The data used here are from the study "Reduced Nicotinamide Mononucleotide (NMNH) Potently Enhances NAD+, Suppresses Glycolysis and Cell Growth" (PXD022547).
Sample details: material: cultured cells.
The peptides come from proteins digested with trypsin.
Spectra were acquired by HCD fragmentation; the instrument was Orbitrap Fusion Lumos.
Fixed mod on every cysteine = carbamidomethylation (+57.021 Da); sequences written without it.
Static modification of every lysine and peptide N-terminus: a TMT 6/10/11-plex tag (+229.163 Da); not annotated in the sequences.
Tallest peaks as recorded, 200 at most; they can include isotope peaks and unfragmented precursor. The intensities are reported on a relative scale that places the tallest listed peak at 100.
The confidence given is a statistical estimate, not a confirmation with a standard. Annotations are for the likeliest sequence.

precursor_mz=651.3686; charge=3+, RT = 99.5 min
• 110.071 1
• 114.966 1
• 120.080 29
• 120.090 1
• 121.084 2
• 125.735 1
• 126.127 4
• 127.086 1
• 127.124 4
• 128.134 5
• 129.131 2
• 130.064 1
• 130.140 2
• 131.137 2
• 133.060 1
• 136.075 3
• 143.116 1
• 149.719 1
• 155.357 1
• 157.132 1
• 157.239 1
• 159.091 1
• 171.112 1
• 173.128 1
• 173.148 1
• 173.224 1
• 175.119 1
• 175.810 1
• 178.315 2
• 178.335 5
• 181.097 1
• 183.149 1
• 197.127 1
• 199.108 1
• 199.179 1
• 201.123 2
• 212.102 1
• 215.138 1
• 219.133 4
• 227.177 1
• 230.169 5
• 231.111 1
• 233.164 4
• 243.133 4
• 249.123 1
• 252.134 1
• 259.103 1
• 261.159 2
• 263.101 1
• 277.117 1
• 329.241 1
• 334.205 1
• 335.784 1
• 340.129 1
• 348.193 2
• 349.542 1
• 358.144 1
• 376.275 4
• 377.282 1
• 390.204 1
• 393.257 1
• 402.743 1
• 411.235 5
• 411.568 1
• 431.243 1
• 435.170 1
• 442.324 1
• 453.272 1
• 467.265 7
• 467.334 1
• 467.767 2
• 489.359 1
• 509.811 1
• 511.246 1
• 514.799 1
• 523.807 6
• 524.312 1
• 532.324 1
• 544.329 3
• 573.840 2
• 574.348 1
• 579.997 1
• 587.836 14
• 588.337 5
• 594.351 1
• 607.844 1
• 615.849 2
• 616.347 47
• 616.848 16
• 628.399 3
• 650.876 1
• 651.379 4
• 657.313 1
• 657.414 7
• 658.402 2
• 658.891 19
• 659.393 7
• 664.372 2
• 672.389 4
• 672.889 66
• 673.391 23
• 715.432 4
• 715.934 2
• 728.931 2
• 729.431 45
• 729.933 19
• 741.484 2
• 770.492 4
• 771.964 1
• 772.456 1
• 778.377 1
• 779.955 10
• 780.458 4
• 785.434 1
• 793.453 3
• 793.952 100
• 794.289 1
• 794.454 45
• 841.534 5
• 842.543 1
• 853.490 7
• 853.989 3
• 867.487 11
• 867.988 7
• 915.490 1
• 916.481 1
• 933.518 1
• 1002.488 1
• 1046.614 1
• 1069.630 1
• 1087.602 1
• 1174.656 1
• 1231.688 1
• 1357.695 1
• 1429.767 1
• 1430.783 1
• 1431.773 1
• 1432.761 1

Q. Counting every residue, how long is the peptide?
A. Length: 13 residues.

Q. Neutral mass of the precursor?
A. 1951.084 Da, where the mass equals 3 times (m/z − 1.00728).

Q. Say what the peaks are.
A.
* 120.080 = imm. F
* 121.084 = imm. F iso1
* 126.127 = reporter
* 127.124 = reporter
* 128.134 = reporter
* 129.131 = reporter
* 130.140 = reporter
* 131.137 = reporter
* 143.116 = GL-CO internal
* 171.112 = GL internal
* 199.179 = LL-CO internal
* 201.123 = y2-H2O
* 215.138 = EL-CO internal
* 219.133 = y2
* 227.177 = LL internal
* 230.169 = tag ion
* 233.164 = FL-CO internal
* 243.133 = EL internal
* 249.123 = EF-CO internal
* 261.159 = FL internal
* 277.117 = EF internal
* 348.193 = y3-H2O
* 390.204 = LEF internal
* 402.743 = b3^2
* 467.265 = b4^2
* 467.767 = b4^2 iso1
* 514.799 = b5-H2O^2
* 523.807 = b5^2
* 524.312 = b5^2 iso1
* 587.836 = b6^2
* 588.337 = b6^2 iso1
* 616.347 = b7^2
* 616.848 = b7^2 iso1
* 664.372 = b8-NH3^2
* 672.889 = b8^2
* 673.391 = b8^2 iso1
* 729.431 = b9^2
* 729.933 = b9^2 iso1
* 785.434 = b10-NH3^2
* 793.952 = b10^2
* 794.454 = b10^2 iso1
* 867.487 = b11^2
* 867.988 = b11^2 iso1
* 933.518 = b4
* 1046.614 = b5
* 1174.656 = b6
* 1231.688 = b7

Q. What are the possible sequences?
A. GCKELQGLLEFLS
Chance of being right: 0.99
Other contenders: none